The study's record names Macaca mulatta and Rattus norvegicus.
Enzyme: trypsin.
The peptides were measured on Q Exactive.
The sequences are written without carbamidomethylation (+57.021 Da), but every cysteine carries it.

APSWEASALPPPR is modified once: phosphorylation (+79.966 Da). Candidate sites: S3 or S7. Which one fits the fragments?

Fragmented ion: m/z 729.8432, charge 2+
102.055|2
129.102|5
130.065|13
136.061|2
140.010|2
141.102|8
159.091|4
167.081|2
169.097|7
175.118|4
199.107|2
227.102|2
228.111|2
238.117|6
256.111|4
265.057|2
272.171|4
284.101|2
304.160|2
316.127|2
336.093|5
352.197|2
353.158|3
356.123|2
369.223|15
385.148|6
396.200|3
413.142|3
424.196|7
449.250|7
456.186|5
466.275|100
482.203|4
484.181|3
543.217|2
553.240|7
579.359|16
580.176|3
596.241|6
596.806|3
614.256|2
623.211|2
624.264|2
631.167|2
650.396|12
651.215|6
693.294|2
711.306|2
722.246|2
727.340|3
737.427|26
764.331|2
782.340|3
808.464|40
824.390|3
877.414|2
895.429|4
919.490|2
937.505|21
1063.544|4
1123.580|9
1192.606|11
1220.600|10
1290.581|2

The residue carrying it is S3: APS(ph)WEASALPPPR. For y7 at 737.427, y8 at 808.464 and y9 at 937.505, S3 gives a match and placement on S7 gives none.

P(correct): 99%
Assignments: imm(E) = 102.055, a2 = 141.102, imm(W) = 159.091, b2 = 169.097, y1 = 175.118, b3-H3PO4 = 238.117, internal PS(ph) = 265.057, y2 = 272.171, internal WE = 316.127, b3 = 336.093, y3-NH3 = 352.197, y3 = 369.223, b4-H3PO4 = 424.196, y4-NH3 = 449.250, y4 = 466.275, b5-H3PO4 = 553.240, y5 = 579.359, internal PS(ph)WE = 580.176, y11-H3PO4 2+ = 596.806, y6 = 650.396, b5 = 651.215, b7-H3PO4 = 711.306, b6 = 722.246, y7 = 737.427, b8-H3PO4 = 782.340, y8 = 808.464, b9-H3PO4 = 895.429, y9-H2O = 919.490, y9 = 937.505, y10 = 1123.580, y11-H3PO4 = 1192.606, y11 = 1290.581